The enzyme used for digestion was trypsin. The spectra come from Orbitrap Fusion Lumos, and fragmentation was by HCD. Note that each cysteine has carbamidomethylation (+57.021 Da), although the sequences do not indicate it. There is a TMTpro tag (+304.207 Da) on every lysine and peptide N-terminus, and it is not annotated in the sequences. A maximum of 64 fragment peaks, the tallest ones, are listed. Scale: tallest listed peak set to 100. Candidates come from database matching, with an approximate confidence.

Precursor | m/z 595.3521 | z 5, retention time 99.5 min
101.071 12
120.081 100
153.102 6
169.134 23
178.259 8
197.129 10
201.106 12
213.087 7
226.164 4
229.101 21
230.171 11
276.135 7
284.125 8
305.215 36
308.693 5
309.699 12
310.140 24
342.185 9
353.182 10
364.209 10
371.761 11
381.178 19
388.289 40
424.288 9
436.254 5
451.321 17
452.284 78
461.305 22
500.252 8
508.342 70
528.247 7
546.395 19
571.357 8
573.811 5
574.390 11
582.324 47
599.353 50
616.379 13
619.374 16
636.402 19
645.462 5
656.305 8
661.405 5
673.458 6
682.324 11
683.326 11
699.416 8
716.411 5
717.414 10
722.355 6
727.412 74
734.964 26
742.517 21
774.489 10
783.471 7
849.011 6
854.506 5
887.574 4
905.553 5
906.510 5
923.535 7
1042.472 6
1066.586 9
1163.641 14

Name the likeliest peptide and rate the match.
FFQPVLKPMLPPDAFQGK
Chance of being right: 0.99
Competing matches: none

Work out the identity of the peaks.
y1 451.321; y1(2+) 226.164; y2 508.342; y3 636.402; y4 783.471; y5 854.506; y7 1066.586; y8 1163.641; y8(2+) 582.324; b1 452.284; b2 599.353; b3 727.412; b5 923.535; b7(2+) 734.964; b9(2+) 849.011; b10(2+) 905.553; y3-NH3 619.374; y8-NH3(2+) 573.811; b5-NH3 906.510; b8-H2O(2+) 774.489; a1 424.288; a2 571.357; a3 699.416; int. PV-CO 169.134; int. PV 197.129; int. PM-CO 201.106; int. PD 213.087; int. PM 229.101; int. FQ 276.135; int. PDA 284.125; int. PPD 310.140; int. PML 342.185; int. PPDA 381.178; int. PPDAF 528.247; int. LK 546.395; int. VLK 645.462; int. PPDAFQ 656.305; int. KPM 661.405; int. PVLK 742.517; immonium Q 101.071; immonium F 120.081; intact tag 305.215

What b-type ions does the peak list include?
b1, b2, b3, b5, b7, b9 and b10.